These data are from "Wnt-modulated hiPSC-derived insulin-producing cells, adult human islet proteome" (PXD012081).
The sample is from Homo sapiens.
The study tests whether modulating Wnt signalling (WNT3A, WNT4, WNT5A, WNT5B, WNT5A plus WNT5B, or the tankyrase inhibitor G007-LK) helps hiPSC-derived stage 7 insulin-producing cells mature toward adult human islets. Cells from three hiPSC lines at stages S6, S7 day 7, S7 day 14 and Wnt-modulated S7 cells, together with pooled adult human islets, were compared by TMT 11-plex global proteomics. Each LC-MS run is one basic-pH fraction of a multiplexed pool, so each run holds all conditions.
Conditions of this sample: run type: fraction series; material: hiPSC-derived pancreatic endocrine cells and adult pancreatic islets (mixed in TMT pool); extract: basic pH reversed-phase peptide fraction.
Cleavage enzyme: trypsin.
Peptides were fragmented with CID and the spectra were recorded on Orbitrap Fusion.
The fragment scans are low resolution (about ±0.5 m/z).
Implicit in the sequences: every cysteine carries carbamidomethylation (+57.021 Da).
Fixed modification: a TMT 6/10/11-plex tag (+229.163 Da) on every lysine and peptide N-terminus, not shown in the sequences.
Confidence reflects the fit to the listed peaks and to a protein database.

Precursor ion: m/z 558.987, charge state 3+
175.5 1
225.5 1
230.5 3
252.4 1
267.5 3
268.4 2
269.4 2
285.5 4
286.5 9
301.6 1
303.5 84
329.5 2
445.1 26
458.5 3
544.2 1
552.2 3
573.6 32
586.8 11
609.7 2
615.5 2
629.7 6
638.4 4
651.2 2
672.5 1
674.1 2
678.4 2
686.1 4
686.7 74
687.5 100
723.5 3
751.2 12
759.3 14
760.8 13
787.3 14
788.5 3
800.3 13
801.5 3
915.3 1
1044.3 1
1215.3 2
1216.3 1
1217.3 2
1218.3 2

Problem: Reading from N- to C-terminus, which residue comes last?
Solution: Arginine (R).

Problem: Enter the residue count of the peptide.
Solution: The peptide is 10 residues long.

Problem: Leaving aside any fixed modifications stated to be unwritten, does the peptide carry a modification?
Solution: The answer is no.

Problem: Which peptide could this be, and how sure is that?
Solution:
  VEDVDKLDQR (confidence 99%)

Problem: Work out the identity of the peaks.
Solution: y2-H2O = 285.5, y2-NH3 = 286.5, y2 = 303.5, y5^2 = 445.1, b2 = 458.5, y7^2 = 552.2, y8^2 = 609.7, b7^2 = 629.7, y9^2 = 674.1, b8^2 = 686.7, b9^2 = 751.2, b5 = 787.3, b5 M+1 = 788.5

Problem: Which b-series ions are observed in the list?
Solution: b2, b5, b7, b8 and b9.

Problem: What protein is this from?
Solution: Glycogen phosphorylase, muscle form (PYGM, P11217), residues 716 to 725.

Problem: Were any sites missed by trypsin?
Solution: 1 left uncut: after K6.